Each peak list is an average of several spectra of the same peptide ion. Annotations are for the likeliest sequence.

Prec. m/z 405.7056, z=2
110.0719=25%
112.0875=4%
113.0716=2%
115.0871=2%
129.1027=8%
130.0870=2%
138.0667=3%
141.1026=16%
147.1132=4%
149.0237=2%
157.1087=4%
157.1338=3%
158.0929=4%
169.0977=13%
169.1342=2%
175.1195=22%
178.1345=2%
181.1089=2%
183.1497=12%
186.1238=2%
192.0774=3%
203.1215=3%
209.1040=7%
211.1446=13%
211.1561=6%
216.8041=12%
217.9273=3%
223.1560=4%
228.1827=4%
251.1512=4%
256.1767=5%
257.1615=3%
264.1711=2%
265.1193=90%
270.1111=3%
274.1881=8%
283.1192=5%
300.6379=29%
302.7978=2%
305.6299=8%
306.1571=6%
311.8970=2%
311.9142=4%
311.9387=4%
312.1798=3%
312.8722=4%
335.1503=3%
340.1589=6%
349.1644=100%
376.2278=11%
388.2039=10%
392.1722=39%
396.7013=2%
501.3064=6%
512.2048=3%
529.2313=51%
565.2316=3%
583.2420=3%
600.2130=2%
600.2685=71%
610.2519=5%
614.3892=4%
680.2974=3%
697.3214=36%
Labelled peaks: [(349.1644, "y6^2"), (265.1193, "y4^2"), (600.2685, "y5"), (529.2313, "y4"), (392.1722, "y3"), (697.3214, "y6"), (300.6379, "y5^2"), (110.0719, "immonium H"), (175.1195, "y1"), (141.1026, "internal-PA-CO"), (169.0977, "internal-PA"), (211.1446, "b2"), (183.1497, "a2"), (209.1040, "internal-AH"), (306.1571, "internal-PAH"), (157.1087, "y1-H2O"), (158.0929, "y1-NH3"), (112.0875, "immonium R-NH3"), (335.1503, "y2"), (583.2420, "y5-NH3"), (680.2974, "y6-NH3"), (512.2048, "y4-NH3"), (396.7013, "prec-H2O^2"), (264.1711, "b3-H2O"), (181.1089, "internal-AH-CO")]
Peptide: LPAHGC[Carbamidomethyl]R
Chance of being right: 99%
Mods: carbamidomethylation on C6; Formula: C33H55N13O9S; Monoisotopic mass: 809.3966 Da; Cleavages seen: 6 of 6; Source protein: Ditrans,polycis-undecaprenyl-diphosphate synthase ((2E,6E)-farnesyl-diphosphate specific) (ispU, P60472); Location: 13-19; Protein's organism: Escherichia coli

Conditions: Sample from Escherichia coli. MS2 fragmentation method: HCD.